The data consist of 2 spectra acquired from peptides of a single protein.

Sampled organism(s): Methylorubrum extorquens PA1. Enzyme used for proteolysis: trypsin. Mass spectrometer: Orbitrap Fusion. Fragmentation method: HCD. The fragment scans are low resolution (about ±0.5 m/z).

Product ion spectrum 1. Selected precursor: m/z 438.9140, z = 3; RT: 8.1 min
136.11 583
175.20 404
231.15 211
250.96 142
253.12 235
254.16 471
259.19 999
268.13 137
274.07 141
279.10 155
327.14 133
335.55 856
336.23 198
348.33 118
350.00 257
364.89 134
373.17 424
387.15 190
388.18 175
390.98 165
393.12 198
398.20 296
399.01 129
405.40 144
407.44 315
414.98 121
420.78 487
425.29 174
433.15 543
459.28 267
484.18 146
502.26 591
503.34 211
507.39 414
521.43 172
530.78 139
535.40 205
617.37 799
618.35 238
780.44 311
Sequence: LRKHYDEVVR
Match confidence: confident
Ion assignments:
136.11 583 imm. Y
175.20 404 y1
231.15 211 n/a
250.96 142 n/a
253.12 235 n/a
254.16 471 n/a
259.19 999 n/a
268.13 137 b4^2
274.07 141 n/a
279.10 155 n/a
327.14 133 n/a
335.55 856 n/a
336.23 198 n/a
348.33 118 n/a
350.00 257 b5^2
364.89 134 n/a
373.17 424 y3
387.15 190 n/a
388.18 175 n/a
390.98 165 y6^2
393.12 198 n/a
398.20 296 b3 or b6-18^2
399.01 129 n/a
405.40 144 n/a
407.44 315 b6^2
414.98 121 n/a
420.78 487 n/a
425.29 174 n/a
433.15 543 prec-18^3
459.28 267 y7^2
484.18 146 n/a
502.26 591 y4
503.34 211 y4 M+1
507.39 414 n/a
521.43 172 b8^2
530.78 139 n/a
535.40 205 b4
617.37 799 y5
618.35 238 y5 M+1
780.44 311 y6

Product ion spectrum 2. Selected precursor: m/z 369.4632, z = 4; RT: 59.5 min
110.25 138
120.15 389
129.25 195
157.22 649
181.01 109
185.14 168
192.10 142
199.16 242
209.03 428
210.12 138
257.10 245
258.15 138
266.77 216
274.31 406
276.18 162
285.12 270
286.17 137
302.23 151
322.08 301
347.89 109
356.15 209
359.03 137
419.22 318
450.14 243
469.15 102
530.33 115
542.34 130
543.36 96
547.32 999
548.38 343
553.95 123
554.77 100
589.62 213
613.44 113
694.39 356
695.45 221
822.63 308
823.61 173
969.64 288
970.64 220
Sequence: ALLAHFKFPFRQ
Match confidence: confident
Ion assignments:
110.25 138 imm. H
120.15 389 imm. F
129.25 195 n/a
157.22 649 a2
181.01 109 n/a
185.14 168 b2
192.10 142 n/a
199.16 242 n/a
209.03 428 n/a
210.12 138 n/a
257.10 245 n/a
258.15 138 n/a
266.77 216 n/a
274.31 406 y4^2
276.18 162 n/a
285.12 270 y2-18
286.17 137 n/a
302.23 151 n/a
322.08 301 n/a
347.89 109 y5^2
356.15 209 n/a
359.03 137 n/a
419.22 318 n/a
450.14 243 y3
469.15 102 n/a
530.33 115 y4-17
542.34 130 n/a
543.36 96 n/a
547.32 999 y4
548.38 343 y4 M+1
553.95 123 y8^2
554.77 100 n/a
589.62 213 y9^2
613.44 113 n/a
694.39 356 y5
695.45 221 n/a
822.63 308 y6
823.61 173 y6 M+1
969.64 288 y7
970.64 220 y7 M+1

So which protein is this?
Large ribosomal subunit protein uL5 (rplE, A0A1S1P4W9).

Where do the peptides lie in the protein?
LRKHYDEVVR (13-22), ALLAHFKFPFRQ (177-188).

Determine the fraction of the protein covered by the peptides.
Of the 188 residues in the protein, the peptides cover 22, or 12%.